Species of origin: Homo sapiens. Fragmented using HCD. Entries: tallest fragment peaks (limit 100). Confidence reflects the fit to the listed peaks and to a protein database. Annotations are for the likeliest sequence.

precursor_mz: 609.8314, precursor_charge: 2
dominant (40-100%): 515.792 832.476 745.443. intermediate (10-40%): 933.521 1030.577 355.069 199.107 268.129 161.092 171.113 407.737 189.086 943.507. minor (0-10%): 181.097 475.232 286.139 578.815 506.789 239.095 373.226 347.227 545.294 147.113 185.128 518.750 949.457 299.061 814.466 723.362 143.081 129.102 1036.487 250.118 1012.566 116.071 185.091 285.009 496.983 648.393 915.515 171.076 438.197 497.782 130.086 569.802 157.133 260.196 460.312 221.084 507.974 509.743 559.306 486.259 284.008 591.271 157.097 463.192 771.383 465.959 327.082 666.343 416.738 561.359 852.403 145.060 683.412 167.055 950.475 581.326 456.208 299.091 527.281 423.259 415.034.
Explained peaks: 147.113 = y1 | 260.196 = y2 | 347.227 = y3 | 460.312 = y4 | 561.359 = y5 | 648.393 = y6 | 745.443 = y7 | 373.226 = y7++ | 832.476 = y8 | 416.738 = y8++ | 933.521 = y9 | 1030.577 = y10 | 515.792 = y10++ | 559.306 = y11++ | 189.086 = b2 | 286.139 = b3 | 129.102 = y1-H2O | 130.086 = y1-NH3 | 814.466 = y8-H2O | 407.737 = y8-H2O++ | 915.515 = y9-H2O | 1012.566 = y10-H2O | 506.789 = y10-H2O++ | 171.076 = b2-H2O | 268.129 = b3-H2O | 456.208 = b5-H2O | 161.092 = a2 | 157.097 = internal-SP-CO | 171.113 = internal-PT-CO | 181.097 = internal-PT-H2O | 185.091 = internal-SP | 199.107 = internal-PT
Proposed sequence: TSPTSPSTLSLK, probability 0.99
Cleavages seen: 11 of 11 | Source protein: Bridging integrator 2 (BIN2, Q9UBW5) | Location: 276-287 | Protein's organism: Homo sapiens | Order not shown by the fragments: none